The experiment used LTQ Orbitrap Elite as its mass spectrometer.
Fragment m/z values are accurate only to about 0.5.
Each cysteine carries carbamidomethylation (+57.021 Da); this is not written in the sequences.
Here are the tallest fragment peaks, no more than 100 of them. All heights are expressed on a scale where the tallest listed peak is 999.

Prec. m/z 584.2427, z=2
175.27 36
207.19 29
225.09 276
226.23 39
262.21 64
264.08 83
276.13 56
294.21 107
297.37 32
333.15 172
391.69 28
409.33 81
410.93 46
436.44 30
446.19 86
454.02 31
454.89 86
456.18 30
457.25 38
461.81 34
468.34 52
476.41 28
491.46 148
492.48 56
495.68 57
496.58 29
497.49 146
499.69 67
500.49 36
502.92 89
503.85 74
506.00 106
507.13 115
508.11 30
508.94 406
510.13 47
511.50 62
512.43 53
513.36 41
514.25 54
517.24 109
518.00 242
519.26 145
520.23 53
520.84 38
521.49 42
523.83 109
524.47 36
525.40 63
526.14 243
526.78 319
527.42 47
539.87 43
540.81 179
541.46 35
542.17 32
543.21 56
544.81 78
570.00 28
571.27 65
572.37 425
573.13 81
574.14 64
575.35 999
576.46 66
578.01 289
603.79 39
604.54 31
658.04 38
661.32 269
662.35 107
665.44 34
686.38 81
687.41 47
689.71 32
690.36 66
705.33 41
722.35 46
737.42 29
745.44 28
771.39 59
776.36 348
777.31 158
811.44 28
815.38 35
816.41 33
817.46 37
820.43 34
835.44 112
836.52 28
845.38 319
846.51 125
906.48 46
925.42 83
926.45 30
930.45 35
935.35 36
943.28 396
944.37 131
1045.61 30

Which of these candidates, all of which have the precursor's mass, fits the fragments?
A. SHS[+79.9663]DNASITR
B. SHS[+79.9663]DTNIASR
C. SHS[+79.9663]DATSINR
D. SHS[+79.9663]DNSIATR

The answer is B. b and y ions matched to peaks: 12 for A, 16 for B, 10 for C and 12 for D.

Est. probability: 0.99
Annotation:
  225.09 b2
  262.21 y2
  294.21 b3-H3PO4
  333.15 y3
  446.19 y4
  507.13 b4
  508.11 b4 isotope
  510.13 b5-H3PO4
  540.81 y9 2+
  575.35 prec-H2O 2+
  661.32 y6
  662.35 y6 isotope
  737.42 b7-H3PO4
  776.36 y7
  777.31 y7 isotope
  845.38 y8-H3PO4
  846.51 y8-H3PO4 isotope
  925.42 y8-H2O
  926.45 y8-H2O isotope
  943.28 y8
  944.37 y8 isotope